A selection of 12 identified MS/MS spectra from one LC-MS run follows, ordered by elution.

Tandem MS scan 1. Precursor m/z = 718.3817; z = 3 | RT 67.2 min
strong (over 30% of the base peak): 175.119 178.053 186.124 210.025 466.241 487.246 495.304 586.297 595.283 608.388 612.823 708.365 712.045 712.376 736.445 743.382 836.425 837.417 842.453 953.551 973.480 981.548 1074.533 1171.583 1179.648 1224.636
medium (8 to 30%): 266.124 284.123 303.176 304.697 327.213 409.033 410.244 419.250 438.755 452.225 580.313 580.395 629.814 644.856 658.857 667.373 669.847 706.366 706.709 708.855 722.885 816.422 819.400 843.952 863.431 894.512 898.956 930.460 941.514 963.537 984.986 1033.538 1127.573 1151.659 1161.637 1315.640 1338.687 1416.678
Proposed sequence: RVAPALQTGSPTHQLEYQR via the M+1 peak (99%)
What each peak is:
m/z 175.119: y1
m/z 266.124: int HQ
m/z 303.176: y2
m/z 304.697: b6(2+)
m/z 327.213: b3
m/z 410.244: b8-H2O(2+)
m/z 419.250: b8(2+)
m/z 438.755: b9-H2O(2+)
m/z 466.241: y3
m/z 487.246: y7(2+)
m/z 495.304: b5
m/z 580.395: a6
m/z 586.297: y9(2+)
m/z 595.283: y4
m/z 608.388: b6
m/z 629.814: y10(2+)
m/z 658.857: b13(2+)
m/z 708.365: y5
m/z 712.045: parent-H2O(3+)
m/z 712.376: parent-NH3(3+)
m/z 722.885: b14(2+)
m/z 736.445: b7
m/z 819.400: y6-NH3
m/z 836.425: y6
m/z 843.952: b16(2+)
m/z 894.512: b9
m/z 953.551: a10
m/z 963.537: b10-H2O
m/z 973.480: y7
m/z 981.548: b10
m/z 1074.533: y8
m/z 1151.659: a12
m/z 1161.637: b12-H2O
m/z 1171.583: y9
m/z 1179.648: b12
m/z 1315.640: y11
m/z 1416.678: y12

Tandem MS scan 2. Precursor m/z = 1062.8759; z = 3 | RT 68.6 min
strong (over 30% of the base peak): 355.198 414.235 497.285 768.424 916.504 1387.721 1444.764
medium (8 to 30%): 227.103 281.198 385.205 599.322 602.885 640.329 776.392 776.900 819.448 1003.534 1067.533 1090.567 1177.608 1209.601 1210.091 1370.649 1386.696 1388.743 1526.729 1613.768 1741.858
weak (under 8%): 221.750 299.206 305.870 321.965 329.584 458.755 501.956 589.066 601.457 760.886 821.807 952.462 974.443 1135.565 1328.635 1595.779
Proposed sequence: GKLDPEKPSDTSDGVSKGPLSSSPPPQPPQR via the M+1 peak (99%)
What each peak is:
m/z 227.103: int PE
m/z 281.198: b3-H2O
m/z 299.206: b3
m/z 355.198: int PEK
m/z 414.235: b4
m/z 458.755: y8(2+)
m/z 497.285: y4
m/z 640.329: b6
m/z 768.424: b7
m/z 819.448: y7
m/z 916.504: y8
m/z 1003.534: y9
m/z 1067.533: b10
m/z 1090.567: y10
m/z 1135.565: b23(2+)
m/z 1177.608: y11
m/z 1209.601: y24(2+)
m/z 1370.649: b13
m/z 1386.696: y27(2+)
m/z 1387.721: y13
m/z 1444.764: y14
m/z 1526.729: b15
m/z 1613.768: b16
m/z 1741.858: b17

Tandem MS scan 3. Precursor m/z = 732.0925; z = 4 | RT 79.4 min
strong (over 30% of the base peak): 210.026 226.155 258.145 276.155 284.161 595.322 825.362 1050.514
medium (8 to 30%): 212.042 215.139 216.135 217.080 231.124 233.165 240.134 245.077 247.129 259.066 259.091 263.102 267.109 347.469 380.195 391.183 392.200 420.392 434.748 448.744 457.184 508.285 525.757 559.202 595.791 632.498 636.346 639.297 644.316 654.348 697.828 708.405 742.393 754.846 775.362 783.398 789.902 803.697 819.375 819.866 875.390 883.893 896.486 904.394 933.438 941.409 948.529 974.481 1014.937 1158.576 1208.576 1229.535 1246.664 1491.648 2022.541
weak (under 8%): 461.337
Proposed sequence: STISKHELFDEENADGTPKGETFDEK via the M+1 peak (99%)
What each peak is:
m/z 215.139: int TI
m/z 216.135: int SK
m/z 217.080: int DE-CO
m/z 226.155: int PK
m/z 245.077: int DE
m/z 258.145: y2-H2O
m/z 259.091: int EE
m/z 263.102: int FD
m/z 267.109: int HE
m/z 276.155: y2
m/z 284.161: b3-H2O
m/z 380.195: int HEL
m/z 391.183: y3
m/z 392.200: b7(2+)
m/z 448.744: b8(2+)
m/z 508.285: int KHEL
m/z 525.757: y9(2+)
m/z 595.791: y11-H2O(2+)
m/z 636.346: b6-H2O
m/z 639.297: y5
m/z 644.316: b11(2+)
m/z 654.348: b6
m/z 697.828: y13(2+)
m/z 754.846: y14(2+)
m/z 783.398: b7
m/z 819.375: y15(2+)
m/z 825.362: y7
m/z 875.390: y16-NH3(2+)
m/z 883.893: y16(2+)
m/z 896.486: b8
m/z 941.409: y17(2+)
m/z 1014.937: y18(2+)
m/z 1050.514: y9
m/z 1158.576: b10
m/z 1208.576: y11
m/z 1491.648: y14-NH3

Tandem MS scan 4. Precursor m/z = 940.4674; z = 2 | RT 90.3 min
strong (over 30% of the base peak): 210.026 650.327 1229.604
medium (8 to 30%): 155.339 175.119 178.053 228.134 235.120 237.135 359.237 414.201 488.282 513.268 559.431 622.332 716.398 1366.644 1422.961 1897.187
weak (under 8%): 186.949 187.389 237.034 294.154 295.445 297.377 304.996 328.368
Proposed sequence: VQEGVHPSDVDIDELAR via the M+1 peak (99%)
What each peak is:
m/z 175.119: y1
m/z 228.134: b2
m/z 235.120: int HP
m/z 237.135: int VH
m/z 294.154: int GVH
m/z 359.237: y3
m/z 414.201: b4
m/z 488.282: y4
m/z 513.268: b5
m/z 622.332: a6
m/z 650.327: b6
m/z 716.398: y6
m/z 1229.604: y11
m/z 1366.644: y12

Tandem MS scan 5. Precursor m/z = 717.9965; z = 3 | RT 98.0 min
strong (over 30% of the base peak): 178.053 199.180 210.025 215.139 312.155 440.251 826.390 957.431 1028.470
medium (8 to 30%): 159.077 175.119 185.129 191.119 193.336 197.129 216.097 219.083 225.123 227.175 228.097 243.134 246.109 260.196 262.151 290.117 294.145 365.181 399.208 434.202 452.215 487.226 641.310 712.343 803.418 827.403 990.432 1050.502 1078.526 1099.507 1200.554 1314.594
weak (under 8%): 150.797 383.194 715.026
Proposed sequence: ELSASMAFNTAAMNAGNAHSR via the M+1 peak (99%)
What each peak is:
m/z 159.077: int SA
m/z 175.119: y1
m/z 215.139: a2
m/z 216.097: int NT
m/z 225.123: b2-H2O
m/z 228.097: int SAS-H2O
m/z 243.134: b2
m/z 246.109: int SAS
m/z 262.151: y2
m/z 290.117: int ASM
m/z 312.155: b3-H2O
m/z 383.194: b4-H2O
m/z 399.208: y3
m/z 434.202: int AFNT
m/z 641.310: y6
m/z 712.343: y7
m/z 826.390: y8
m/z 957.431: y9
m/z 1028.470: y10
m/z 1099.507: y11
m/z 1200.554: y12
m/z 1314.594: y13

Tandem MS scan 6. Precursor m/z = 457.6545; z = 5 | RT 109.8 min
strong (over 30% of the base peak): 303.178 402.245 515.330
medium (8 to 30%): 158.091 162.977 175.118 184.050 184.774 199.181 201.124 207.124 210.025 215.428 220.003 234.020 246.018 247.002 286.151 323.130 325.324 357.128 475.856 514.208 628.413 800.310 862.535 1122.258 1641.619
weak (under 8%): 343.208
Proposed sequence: C[+57.0215]DVRPISILHETPHLLVAGR via the M+1 peak (90%)
What each peak is:
m/z 158.091: y1-NH3
m/z 175.118: y1
m/z 201.124: int IS
m/z 286.151: y3-NH3
m/z 303.178: y3
m/z 357.128: b3-H2O
m/z 402.245: y4
m/z 514.208: b4-NH3
m/z 515.330: y5
m/z 628.413: y6
m/z 862.535: y8

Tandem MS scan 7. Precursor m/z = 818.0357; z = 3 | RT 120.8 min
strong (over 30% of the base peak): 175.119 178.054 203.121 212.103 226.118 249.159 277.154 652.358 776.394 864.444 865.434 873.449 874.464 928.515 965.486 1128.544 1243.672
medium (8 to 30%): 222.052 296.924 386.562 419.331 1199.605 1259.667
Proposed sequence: YGPQEFSDQAEAYTPDYWKR via the M+1 peak (90%)
What each peak is:
m/z 175.119: y1
m/z 652.358: y4
m/z 864.444: y6
m/z 965.486: y7
m/z 1128.544: y8
m/z 1199.605: y9

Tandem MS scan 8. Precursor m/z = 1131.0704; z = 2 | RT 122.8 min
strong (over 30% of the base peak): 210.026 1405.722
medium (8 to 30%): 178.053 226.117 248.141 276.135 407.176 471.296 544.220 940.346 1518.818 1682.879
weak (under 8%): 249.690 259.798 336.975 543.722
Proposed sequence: QFMATYLPEFNRQYPQVK via the M+1 peak (90%)
What each peak is:
m/z 248.141: a2
m/z 276.135: b2
m/z 407.176: b3
m/z 471.296: y4
m/z 1405.722: y11
m/z 1518.818: y12

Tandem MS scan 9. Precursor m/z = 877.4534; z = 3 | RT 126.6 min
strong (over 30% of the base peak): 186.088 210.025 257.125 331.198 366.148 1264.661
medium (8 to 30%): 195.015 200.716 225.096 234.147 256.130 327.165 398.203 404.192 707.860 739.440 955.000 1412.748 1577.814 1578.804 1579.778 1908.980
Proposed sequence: NAAFM[+15.9949]AVPGTAAVFPEHVQPFVPSK via the M+2 peak (85%); something else (15%)
What each peak is:
m/z 186.088: b2
m/z 234.147: y2
m/z 256.130: int PGT
m/z 257.125: b3
m/z 327.165: int PGTA
m/z 331.198: y3
m/z 366.148: int AFM[+15.9949]
m/z 398.203: int PGTAA
m/z 404.192: b4
m/z 1264.661: y11

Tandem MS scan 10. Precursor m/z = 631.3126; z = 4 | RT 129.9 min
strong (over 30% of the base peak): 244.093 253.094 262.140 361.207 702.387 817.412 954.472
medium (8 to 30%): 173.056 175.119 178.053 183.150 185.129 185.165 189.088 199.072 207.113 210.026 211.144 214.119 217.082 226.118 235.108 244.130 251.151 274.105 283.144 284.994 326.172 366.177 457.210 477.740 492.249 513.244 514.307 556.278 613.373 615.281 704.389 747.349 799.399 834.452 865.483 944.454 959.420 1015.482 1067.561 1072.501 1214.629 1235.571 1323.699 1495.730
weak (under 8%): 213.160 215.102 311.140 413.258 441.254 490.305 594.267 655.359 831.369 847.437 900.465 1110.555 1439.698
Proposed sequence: AGDTDSRQQLAYFLHDPLMVDK via the M+2 peak (99%)
What each peak is:
m/z 173.056: int GD
m/z 183.150: int PL-CO
m/z 185.129: int LA
m/z 189.088: int DT-CO
m/z 199.072: int DT-H2O
m/z 207.113: int AY-CO
m/z 211.144: int PL
m/z 215.102: int VD
m/z 217.082: int DT
m/z 235.108: int AY
m/z 244.093: b3
m/z 244.130: y2-H2O
m/z 251.151: int LH
m/z 253.094: int HD
m/z 262.140: y2
m/z 274.105: int GDT
m/z 283.144: int YF-CO
m/z 311.140: int YF
m/z 326.172: int DPL
m/z 361.207: y3
m/z 366.177: int LHD
m/z 441.254: int PLMV
m/z 457.210: int DPLM
m/z 477.740: y8(2+)
m/z 492.249: y4
m/z 513.244: int FLHD
m/z 556.278: int PLMVD
m/z 702.387: y6
m/z 799.399: y7-H2O
m/z 817.412: y7
m/z 831.369: b8
m/z 900.465: y15-H2O(2+)
m/z 954.472: y8
m/z 959.420: b9
m/z 1067.561: y9
m/z 1072.501: b10
m/z 1214.629: y10

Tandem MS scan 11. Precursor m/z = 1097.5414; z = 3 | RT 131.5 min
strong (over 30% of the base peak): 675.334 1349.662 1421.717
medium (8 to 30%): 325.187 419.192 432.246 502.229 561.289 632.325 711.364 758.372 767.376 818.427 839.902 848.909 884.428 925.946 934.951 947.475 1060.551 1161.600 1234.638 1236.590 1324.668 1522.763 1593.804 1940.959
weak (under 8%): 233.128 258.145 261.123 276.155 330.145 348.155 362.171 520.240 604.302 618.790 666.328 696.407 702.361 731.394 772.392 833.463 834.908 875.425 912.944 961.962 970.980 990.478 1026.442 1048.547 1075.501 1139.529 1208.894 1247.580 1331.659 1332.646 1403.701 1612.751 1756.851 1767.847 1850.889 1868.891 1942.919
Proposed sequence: LPLTDRHNTWDPSYATPYTLESVAEGVEK via the M+1 peak (99%)
What each peak is:
m/z 233.128: int PY-CO
m/z 258.145: y2-H2O
m/z 261.123: int PY
m/z 276.155: y2
m/z 330.145: int PSY-H2O
m/z 348.155: int PSY
m/z 362.171: int TPY
m/z 419.192: int PSYA
m/z 432.246: y4
m/z 520.240: int PSYAT
m/z 561.289: y5
m/z 604.302: int PYTLE
m/z 632.325: y6
m/z 666.328: b11-H2O(2+)
m/z 675.334: b11(2+)
m/z 696.407: b6
m/z 702.361: y13-H2O(2+)
m/z 711.364: y13(2+)
m/z 731.394: y7
m/z 758.372: b13-H2O(2+)
m/z 767.376: b13(2+)
m/z 818.427: y8
m/z 833.463: b7
m/z 839.902: b14-H2O(2+)
m/z 848.909: b14(2+)
m/z 875.425: b15-H2O(2+)
m/z 884.428: b15(2+)
m/z 925.946: b16-H2O(2+)
m/z 934.951: b16(2+)
m/z 947.475: y9
m/z 970.980: y18(2+)
m/z 1048.547: b9
m/z 1060.551: y10
m/z 1161.600: y11
m/z 1234.638: b10
m/z 1236.590: b21(2+)
m/z 1324.668: y12
m/z 1331.659: b11-H2O
m/z 1332.646: b11-NH3
m/z 1349.662: b11
m/z 1403.701: y13-H2O
m/z 1421.717: y13
m/z 1522.763: y14
m/z 1593.804: y15
m/z 1756.851: y16
m/z 1767.847: b15
m/z 1850.889: b16-H2O
m/z 1868.891: b16
m/z 1940.959: y18

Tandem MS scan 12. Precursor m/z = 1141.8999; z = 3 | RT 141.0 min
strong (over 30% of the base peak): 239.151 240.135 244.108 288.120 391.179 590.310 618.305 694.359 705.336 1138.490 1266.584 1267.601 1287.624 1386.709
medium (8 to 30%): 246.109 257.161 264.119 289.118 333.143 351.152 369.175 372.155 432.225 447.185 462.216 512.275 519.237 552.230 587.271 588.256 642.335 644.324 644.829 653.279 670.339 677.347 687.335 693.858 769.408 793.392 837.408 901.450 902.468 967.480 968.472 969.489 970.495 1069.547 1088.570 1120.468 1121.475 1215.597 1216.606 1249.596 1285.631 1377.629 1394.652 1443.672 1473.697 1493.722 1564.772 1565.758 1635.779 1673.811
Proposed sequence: WGFAGVSPVSVEAVSEAIAAVQKPADTTTSNSTGS via the M+2 peak (99%)
What each peak is:
m/z 244.108: b2
m/z 246.109: y3-H2O
m/z 257.161: int QK
m/z 264.119: y3
m/z 288.120: int SEA
m/z 333.143: y4-H2O
m/z 351.152: y4
m/z 391.179: b3
m/z 447.185: y5-H2O
m/z 462.216: b4
m/z 512.275: int PVSVE
m/z 519.237: b5
m/z 552.230: y6
m/z 587.271: int PADTTT
m/z 590.310: a6
m/z 618.305: b6
m/z 653.279: y7
m/z 677.347: a7
m/z 687.335: b7-H2O
m/z 705.336: b7
m/z 901.450: b9
m/z 970.495: b10-H2O
m/z 1069.547: b11-H2O
m/z 1120.468: y12-H2O
m/z 1121.475: y12-NH3
m/z 1138.490: y12
m/z 1216.606: b12
m/z 1266.584: y13
m/z 1287.624: b13
m/z 1377.629: y14-NH3
m/z 1386.709: b14
m/z 1394.652: y14
m/z 1493.722: y15
m/z 1564.772: y16
m/z 1635.779: y17
m/z 1673.811: b17

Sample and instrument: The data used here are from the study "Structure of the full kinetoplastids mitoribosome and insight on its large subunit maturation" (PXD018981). Organisms in this study: Leishmania tarentolae and Trypanosoma cruzi cruzi. Cryo-EM study of mitoribosomes purified from the kinetoplastid parasites Leishmania tarentolae and Trypanosoma cruzi. Proteomics of the purified mitoribosome samples identifies their protein composition. The two species are analysed separately, without a treatment comparison. Protein digestion was performed with trypsin. Fragmentation by HCD; spectra measured on Q Exactive.